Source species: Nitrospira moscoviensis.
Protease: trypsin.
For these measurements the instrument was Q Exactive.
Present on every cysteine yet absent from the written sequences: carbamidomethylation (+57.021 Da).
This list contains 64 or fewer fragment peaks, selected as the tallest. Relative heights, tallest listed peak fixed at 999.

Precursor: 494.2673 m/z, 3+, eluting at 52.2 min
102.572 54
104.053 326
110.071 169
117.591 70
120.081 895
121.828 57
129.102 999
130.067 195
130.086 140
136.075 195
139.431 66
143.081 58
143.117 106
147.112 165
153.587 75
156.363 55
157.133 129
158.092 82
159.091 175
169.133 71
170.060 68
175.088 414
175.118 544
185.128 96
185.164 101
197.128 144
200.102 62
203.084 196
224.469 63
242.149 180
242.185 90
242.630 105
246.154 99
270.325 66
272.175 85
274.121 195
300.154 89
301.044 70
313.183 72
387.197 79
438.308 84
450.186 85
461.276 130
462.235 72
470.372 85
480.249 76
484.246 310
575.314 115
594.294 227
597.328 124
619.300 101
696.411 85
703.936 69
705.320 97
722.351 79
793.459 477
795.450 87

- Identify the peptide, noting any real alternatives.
  FKADILAQNSFAR - firm, 99%

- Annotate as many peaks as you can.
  {"175.118": "y1", "246.154": "y2", "480.249": "y4", "594.294": "y5", "722.351": "y6", "462.235": "b4", "575.314": "b5", "158.092": "y1-NH3", "705.320": "y6-NH3", "300.154": "int(ADI)", "313.183": "int(LAQ)", "120.081": "immonium F"}
Likely co-fragmented peptide: MAALGIKPVLPPDR, 3+, precursor 493.29. Ions: b2 203.084, b3 274.121, y3 387.197, y4 484.246, y5 597.328